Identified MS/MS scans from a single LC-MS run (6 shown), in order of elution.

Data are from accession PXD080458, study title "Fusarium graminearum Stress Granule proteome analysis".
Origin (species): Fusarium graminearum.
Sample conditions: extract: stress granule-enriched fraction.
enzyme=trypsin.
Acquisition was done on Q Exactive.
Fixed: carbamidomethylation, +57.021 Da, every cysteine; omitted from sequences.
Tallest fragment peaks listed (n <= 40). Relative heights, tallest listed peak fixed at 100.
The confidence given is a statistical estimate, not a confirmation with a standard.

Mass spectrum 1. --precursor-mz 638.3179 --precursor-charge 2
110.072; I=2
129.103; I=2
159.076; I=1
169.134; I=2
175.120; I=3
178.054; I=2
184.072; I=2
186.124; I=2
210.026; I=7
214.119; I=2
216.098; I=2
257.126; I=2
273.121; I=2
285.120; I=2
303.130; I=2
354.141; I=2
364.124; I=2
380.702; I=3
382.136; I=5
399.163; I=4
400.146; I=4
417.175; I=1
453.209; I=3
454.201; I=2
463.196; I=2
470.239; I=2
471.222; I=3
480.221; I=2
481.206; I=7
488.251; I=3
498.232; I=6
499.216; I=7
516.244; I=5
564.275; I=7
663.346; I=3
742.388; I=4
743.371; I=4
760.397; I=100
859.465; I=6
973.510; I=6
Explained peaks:
int(GT): 159.076
y1: 175.120
b3-H2O: 184.072
int(NV-CO): 186.124
int(NV): 214.119
int(TN): 216.098
int(GTN): 273.121
b4-H2O: 285.120
b4: 303.130
y8++: 380.702
b5-H2O: 399.163
b5-NH3: 400.146
b5: 417.175
a6: 488.251
b6-H2O: 498.232
b6-NH3: 499.216
b6: 516.244
y6: 564.275
y7: 663.346
y8-H2O: 742.388
y8-NH3: 743.371
y8: 760.397
y9: 859.465
y10: 973.510
Peptide candidates:
* GSGTNVPVGGSSTR, 0.90
Formula: C50H86N18O21
Share of listed intensity explained: 79%
Bond coverage: 6 of 13
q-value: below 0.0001
From protein: GATA-type domain-containing protein (FUG_LOCUS323992, A0A2H3FL20)

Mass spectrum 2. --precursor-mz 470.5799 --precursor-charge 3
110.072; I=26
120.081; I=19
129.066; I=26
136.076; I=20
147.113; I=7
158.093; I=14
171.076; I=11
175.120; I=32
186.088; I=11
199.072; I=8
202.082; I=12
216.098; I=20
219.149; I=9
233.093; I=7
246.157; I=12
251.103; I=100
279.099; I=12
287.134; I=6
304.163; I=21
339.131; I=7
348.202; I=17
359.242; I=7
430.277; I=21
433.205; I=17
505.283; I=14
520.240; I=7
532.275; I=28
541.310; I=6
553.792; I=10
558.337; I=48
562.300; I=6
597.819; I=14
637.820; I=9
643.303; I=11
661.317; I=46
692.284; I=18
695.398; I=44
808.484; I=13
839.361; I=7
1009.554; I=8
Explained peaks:
immonium H: 110.072
y1-NH3: 158.093
y1: 175.120
int(NA): 186.088
b2-NH3: 199.072
int(NS): 202.082
b2: 216.098
y2: 246.157
b3: 287.134
y6++: 348.202
y3: 359.242
y4: 430.277
y9++: 505.283
y5-NH3: 541.310
y10-NH3++: 553.792
y5: 558.337
y10++: 562.300
y11++: 597.819
y6: 695.398
y7: 808.484
y9: 1009.554
Peptide candidates:
* TNANSNLHQAIAR, 0.99
Formula: C57H96N22O20
Share of listed intensity explained: 48%
Bond coverage: 10 of 12
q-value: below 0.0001
From protein: Protein BIG1 (FUG_LOCUS343191, A0A2H3HEY6)

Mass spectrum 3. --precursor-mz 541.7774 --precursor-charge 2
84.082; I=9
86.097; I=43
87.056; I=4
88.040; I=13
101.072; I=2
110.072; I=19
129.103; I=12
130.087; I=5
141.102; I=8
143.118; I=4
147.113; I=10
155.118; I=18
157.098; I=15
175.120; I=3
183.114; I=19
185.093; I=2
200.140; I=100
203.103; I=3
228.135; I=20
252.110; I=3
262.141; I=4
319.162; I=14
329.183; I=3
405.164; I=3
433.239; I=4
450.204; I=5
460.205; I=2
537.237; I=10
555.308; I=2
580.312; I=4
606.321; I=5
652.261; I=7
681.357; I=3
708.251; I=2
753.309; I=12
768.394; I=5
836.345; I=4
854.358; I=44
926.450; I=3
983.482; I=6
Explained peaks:
immonium K-NH3: 84.082
immonium Q: 101.072
a2: 129.103
y1-NH3: 130.087
y1: 147.113
b2: 157.098
a3: 200.140
b3: 228.135
y3-NH3: 329.183
y4: 433.239
y5: 580.312
y6: 681.357
y7: 768.394
y9: 926.450
y10: 983.482
Peptide candidates:
* VGASSTFSQAK, 0.99
Formula: C46H75N13O17
Share of listed intensity explained: 44%
Bond coverage: 8 of 10
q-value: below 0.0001
From protein: CRAL-TRIO domain-containing protein (FUG_LOCUS89237, A0A2H3HQN7)
Likely interfering peptide: NITTDSMGDK [z=2] - y2 262.141, y3 319.162, y4 450.204, y5 537.237, y6 652.261, y7 753.309, y8 854.358

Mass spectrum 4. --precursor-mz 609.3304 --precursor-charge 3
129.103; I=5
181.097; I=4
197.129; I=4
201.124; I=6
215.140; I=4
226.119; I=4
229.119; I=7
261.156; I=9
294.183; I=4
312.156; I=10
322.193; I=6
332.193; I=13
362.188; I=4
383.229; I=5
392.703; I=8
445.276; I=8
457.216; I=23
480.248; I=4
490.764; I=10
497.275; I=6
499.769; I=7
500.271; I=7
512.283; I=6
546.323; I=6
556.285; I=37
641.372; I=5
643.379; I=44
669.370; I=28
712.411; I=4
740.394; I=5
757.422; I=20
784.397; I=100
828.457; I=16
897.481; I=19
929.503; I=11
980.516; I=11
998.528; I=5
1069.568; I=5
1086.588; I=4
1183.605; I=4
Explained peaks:
y1-H2O: 129.103
int(LT-H2O): 197.129
int(LD-CO): 201.124
int(LT): 215.140
int(LD): 229.119
y2: 261.156
y6++: 322.193
y3: 332.193
int(PTLA): 383.229
b7++: 392.703
y4: 445.276
b4: 457.216
b9-H2O++: 490.764
int(PTLAN): 497.275
b9++: 499.769
b9++ M+1: 500.271
y5: 546.323
b5: 556.285
a6: 641.372
y6: 643.379
b6: 669.370
y7-NH3: 740.394
y7: 757.422
b7: 784.397
y8: 828.457
b8: 897.481
y9: 929.503
b9-H2O: 980.516
b9: 998.528
b10: 1069.568
b11: 1183.605
Peptide candidates:
* RQGDVLDLTANPTLANK, 0.99
Formula: C77H132N24O27
Share of listed intensity explained: 91%
Bond coverage: 12 of 16
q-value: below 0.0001
From protein: UDP-glucose 4-epimerase (FUG_LOCUS18752, A0A4E9EA64)

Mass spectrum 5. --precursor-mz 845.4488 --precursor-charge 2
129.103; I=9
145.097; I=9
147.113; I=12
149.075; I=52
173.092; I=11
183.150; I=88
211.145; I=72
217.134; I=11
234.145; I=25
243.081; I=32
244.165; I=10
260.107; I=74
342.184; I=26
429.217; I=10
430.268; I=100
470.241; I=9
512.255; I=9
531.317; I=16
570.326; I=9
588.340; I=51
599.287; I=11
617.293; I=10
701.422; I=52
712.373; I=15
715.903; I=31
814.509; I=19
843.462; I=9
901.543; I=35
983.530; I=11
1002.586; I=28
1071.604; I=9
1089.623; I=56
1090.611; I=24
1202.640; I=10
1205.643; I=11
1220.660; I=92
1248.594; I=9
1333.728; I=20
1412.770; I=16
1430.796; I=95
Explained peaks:
y1-H2O: 129.103
y1: 147.113
int(PI-CO): 183.150
int(PI): 211.145
y2: 234.145
b2-NH3: 243.081
b2: 260.107
int(PIM): 342.184
int(PIMS): 429.217
y4: 430.268
b4: 470.241
y5: 531.317
y6-H2O: 570.326
y6: 588.340
y7: 701.422
y14++: 715.903
y8: 814.509
y9: 901.543
y10: 1002.586
y11-H2O: 1071.604
y11: 1089.623
y12-H2O: 1202.640
y12: 1220.660
y14: 1430.796
Peptide candidates:
* MQPIMSTSIIGTPVSK, 0.99
Formula: C73H128N18O23S2
Share of listed intensity explained: 80%
Bond coverage: 12 of 15
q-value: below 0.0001
From protein: Chromosome 2, complete genome (FG04010.1, I1S660)

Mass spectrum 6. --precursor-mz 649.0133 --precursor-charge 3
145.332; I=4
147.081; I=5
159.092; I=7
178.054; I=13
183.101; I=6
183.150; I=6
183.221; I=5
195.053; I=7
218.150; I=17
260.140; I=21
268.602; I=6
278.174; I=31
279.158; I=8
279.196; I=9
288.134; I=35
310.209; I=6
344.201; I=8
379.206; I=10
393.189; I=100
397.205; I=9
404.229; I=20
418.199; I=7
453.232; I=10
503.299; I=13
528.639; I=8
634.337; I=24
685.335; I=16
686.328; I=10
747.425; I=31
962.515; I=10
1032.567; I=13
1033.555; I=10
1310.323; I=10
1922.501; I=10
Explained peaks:
immonium W: 159.092
y2: 218.150
a2: 260.140
b2: 288.134
int(VLM): 344.201
y3: 404.229
y4: 503.299
y5: 634.337
b6-H2O: 685.335
b6-NH3: 686.328
y6: 747.425
y9: 1032.567
Peptide candidates:
* TWITNSPIADVLMVWAK, 0.90
Formula: C91H141N21O24S
Share of listed intensity explained: 43%
Bond coverage: 7 of 16
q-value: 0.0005
From protein: glutaryl-CoA dehydrogenase (ETF) (FUG_LOCUS296781, A0A4E9E2H4)